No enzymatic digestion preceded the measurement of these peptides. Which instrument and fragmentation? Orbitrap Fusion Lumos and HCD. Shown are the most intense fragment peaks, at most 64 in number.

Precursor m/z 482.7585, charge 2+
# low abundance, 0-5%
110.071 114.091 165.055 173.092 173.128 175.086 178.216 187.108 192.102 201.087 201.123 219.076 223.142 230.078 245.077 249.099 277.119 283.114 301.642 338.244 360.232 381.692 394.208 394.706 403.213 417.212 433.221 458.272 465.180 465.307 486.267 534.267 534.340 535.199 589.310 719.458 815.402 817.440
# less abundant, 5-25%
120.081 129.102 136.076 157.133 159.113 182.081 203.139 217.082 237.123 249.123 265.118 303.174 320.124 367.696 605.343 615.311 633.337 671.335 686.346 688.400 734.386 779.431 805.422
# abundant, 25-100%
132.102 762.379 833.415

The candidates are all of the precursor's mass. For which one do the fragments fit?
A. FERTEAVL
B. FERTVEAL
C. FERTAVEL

Answer: B (FERTVEAL). Looking at matched b and y ions, we get 8 for A, 12 for B and 8 for C.

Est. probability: 99%
Ions assigned: 114.091: y1-H2O | 120.081: immonium F | 132.102: y1 | 173.092: int(EA-CO) | 173.128: int(TV-CO) | 201.087: int(EA) | 201.123: int(TV) | 203.139: y2 | 249.123: a2 | 277.119: b2 | 381.692: b6++ | 417.212: b7++ | 433.221: b3 | 486.267: int(ERTV) | 534.267: b4 | 605.343: a5 | 633.337: b5 | 688.400: y6 | 734.386: a6 | 762.379: b6 | 805.422: a7 | 815.402: b7-H2O | 817.440: y7 | 833.415: b7